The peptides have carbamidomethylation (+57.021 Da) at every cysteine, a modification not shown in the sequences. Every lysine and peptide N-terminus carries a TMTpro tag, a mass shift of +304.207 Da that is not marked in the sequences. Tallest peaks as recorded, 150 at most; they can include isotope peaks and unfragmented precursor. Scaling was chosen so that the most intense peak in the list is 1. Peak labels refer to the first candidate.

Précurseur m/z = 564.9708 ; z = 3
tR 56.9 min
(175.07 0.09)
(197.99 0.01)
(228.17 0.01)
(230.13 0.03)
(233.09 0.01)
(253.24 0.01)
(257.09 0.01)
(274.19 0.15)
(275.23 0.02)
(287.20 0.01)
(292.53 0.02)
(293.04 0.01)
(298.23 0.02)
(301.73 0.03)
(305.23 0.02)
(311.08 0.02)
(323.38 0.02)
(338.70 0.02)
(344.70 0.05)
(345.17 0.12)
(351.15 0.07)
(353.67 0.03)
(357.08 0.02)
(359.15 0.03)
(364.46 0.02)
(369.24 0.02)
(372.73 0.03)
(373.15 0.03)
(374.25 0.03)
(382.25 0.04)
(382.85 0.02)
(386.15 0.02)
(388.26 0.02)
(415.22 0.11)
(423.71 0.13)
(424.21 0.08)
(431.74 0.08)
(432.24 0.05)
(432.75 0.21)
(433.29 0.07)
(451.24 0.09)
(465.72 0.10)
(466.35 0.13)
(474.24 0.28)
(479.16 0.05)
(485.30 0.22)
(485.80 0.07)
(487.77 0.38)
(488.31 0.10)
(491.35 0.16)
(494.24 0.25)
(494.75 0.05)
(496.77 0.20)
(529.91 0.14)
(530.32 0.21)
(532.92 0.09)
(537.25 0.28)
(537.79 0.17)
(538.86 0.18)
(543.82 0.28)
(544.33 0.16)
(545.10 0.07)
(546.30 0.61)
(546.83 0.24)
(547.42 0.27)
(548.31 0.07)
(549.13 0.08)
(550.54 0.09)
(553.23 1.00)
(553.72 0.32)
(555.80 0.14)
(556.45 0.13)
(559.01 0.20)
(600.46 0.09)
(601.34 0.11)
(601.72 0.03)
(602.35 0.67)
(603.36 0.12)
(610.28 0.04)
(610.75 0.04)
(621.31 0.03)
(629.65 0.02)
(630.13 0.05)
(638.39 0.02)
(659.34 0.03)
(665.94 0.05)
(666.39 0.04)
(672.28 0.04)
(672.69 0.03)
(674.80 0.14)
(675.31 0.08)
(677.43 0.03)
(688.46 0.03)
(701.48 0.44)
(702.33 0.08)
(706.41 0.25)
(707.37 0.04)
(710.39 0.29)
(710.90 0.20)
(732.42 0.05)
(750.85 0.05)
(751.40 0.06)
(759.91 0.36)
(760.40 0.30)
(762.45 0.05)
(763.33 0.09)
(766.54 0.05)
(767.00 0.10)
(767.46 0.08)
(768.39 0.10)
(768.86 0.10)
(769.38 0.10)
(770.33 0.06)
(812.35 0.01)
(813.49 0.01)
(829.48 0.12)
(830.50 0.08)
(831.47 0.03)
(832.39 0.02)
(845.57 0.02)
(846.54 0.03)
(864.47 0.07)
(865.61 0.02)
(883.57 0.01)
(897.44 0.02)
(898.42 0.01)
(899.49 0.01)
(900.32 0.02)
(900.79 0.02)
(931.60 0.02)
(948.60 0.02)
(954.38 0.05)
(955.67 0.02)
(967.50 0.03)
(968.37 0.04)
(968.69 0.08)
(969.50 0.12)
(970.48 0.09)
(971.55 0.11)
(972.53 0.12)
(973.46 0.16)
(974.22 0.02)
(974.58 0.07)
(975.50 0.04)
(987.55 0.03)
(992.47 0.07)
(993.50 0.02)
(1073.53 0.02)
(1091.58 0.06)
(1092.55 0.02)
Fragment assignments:
ion	m/z
y1 +R	175.07
y2 +V	274.19
y3 +A	345.17
y4 +E	474.24
y5 +Q	602.35
y6 +V	701.48
y7 +Q	829.48
y7 2+	415.22
y8 2+ +T	465.72
y9 +G	987.55
y9 2+	494.24
b1 +W	491.35
b3 +SQ	706.41
b4 +G	763.33
b5 +T	864.47
b6 +Q	992.47
b6 2+	496.77
b7 +V	1091.58
b7 2+	546.30
b9 2+ +QE	674.80
b10 2+ +A	710.39
b11 2+ +V	759.91
b6-H2O 2+	487.77
y5 M+1	603.36
y6 M+1	702.33
b3 M+1	707.37
y7 M+1	830.50
b5 M+1	865.61
b6 M+1	993.50
b7 M+1	1092.55
Candidates:
  WSQGTQVQEAVR | very strong
Modified residues: only the fixed ones
Molecular formula: C67[13C]7H118N20[15N]2O23
Calculated monoisotopic mass: 1691.8916 Da
Intensity explained: 37%
Backbone bonds with an ion: 10 of 11
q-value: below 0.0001
Source protein: TraD/TraG TraM recognition site domain-containing protein (KY5_3841, A0A291QAX2)
Taxon: Streptomyces formicae
Observed mass: 1691.891 Da
Residues the ladder does not order: S2-Q3

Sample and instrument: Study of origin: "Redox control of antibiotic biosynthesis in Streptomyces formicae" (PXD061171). The sample was taken from Streptomyces formicae. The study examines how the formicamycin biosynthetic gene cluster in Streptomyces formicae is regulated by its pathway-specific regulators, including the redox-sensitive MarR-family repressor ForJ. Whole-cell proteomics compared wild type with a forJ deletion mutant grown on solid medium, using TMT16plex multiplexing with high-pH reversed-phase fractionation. Sample conditions: material: whole-cell biomass; medium: SFM agar; time: 5 days growth. Protease for the digest: trypsin. Fragmentation by CID; spectra measured on Orbitrap Eclipse. Fragment m/z values are accurate only to about 0.5.